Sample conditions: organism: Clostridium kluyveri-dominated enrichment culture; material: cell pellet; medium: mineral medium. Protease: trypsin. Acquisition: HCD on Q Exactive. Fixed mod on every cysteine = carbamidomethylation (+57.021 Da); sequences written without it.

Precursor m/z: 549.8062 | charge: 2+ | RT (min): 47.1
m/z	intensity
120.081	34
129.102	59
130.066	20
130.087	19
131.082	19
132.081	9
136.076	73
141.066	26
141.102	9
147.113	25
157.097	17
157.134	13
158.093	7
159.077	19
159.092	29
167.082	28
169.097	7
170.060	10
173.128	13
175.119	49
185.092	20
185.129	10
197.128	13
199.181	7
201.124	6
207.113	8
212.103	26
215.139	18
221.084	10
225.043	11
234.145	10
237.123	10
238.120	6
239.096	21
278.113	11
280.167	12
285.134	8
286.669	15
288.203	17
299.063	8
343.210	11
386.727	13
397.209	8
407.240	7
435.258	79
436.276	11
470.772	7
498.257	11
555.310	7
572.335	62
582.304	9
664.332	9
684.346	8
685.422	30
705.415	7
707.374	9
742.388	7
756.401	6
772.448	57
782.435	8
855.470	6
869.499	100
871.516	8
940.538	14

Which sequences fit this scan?
ASAPSLHFIR - very high

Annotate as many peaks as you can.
[(175.119, "y1"), (288.203, "y2"), (572.335, "y4"), (685.422, "y5"), (343.210, "y5 2+"), (772.448, "y6"), (386.727, "y6 2+"), (869.499, "y7"), (435.258, "y7 2+"), (940.538, "y8"), (470.772, "y8 2+"), (159.077, "b2"), (158.093, "y1-NH3"), (555.310, "y4-NH3"), (141.066, "b2-H2O"), (212.103, "b3-H2O"), (131.082, "a2"), (141.102, "int(AP-CO)"), (157.097, "int(PS-CO)"), (167.082, "int(PS-H2O)"), (169.097, "int(AP)"), (173.128, "int(SL-CO)"), (185.092, "int(PS)"), (201.124, "int(SL)"), (285.134, "int(HF)"), (582.304, "int(PSLHF)"), (120.081, "Imm-F")]

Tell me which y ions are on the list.
y1, y2, y4, y5, y6, y7 and y8.

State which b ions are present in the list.
b2.

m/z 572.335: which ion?
At m/z 572.335 the ion is y4, which denotes the last 4 residues (HFIR), charge 1+.